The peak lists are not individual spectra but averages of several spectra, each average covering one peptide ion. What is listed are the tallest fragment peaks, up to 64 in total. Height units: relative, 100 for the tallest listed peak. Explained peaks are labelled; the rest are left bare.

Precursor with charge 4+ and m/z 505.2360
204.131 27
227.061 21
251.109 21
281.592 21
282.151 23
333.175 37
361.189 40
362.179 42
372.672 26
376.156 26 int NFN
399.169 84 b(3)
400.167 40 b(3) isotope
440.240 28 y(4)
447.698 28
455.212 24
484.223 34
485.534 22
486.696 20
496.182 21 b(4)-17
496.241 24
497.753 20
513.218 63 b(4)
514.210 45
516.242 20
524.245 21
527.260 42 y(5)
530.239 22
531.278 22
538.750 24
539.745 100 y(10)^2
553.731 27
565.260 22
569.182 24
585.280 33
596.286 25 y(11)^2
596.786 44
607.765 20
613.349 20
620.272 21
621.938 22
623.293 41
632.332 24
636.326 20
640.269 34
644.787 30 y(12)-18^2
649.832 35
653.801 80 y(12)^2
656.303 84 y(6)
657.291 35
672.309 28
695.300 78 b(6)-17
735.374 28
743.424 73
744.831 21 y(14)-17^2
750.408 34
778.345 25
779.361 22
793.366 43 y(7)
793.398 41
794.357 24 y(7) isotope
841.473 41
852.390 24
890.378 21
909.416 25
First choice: HNFNQADIGDLHESHGAR, 0.99
Theoretical neutral mass: 2016.9150 Da; Intensity explained: 37%

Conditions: The sample material stems from Zea mays. Tandem mass spectra were obtained by CID.